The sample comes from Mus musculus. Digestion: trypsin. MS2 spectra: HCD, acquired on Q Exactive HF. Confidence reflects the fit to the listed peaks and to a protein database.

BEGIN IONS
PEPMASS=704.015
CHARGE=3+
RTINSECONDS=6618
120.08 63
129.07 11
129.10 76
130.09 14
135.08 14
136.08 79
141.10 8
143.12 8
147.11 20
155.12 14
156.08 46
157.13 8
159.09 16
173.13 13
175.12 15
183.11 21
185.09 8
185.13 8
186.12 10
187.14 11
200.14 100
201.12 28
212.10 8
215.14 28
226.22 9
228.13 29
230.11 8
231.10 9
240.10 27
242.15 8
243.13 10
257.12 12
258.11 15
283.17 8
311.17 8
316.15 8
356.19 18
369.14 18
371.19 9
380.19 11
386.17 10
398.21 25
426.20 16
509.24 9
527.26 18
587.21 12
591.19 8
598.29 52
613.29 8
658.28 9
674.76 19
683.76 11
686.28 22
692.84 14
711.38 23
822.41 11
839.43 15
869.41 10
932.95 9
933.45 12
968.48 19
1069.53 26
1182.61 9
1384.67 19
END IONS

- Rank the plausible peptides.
  1. NLQQEISDLTEQIAEGGKH, near certain, 99%

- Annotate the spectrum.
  {"a2": 200.14, "y6": 598.29, "y1": 156.08, "b2": 228.13, "AEG-18 internal": 240.10, "y10": 1069.53, "y4": 398.21, "y7": 711.38, "y9": 968.48, "y13": 1384.67, "y5": 527.26, "b3": 356.19, "y8": 839.43, "AEG internal": 258.11, "y13(2+)": 692.84, "y17-17(2+)": 933.45, "y8-17": 822.41, "y16-17(2+)": 869.41, "QQE internal": 386.17, "y5-18": 509.24, "y11": 1182.61, "QEI internal": 371.19, "y17-18(2+)": 932.95, "b5": 613.29, "ISD internal": 316.15}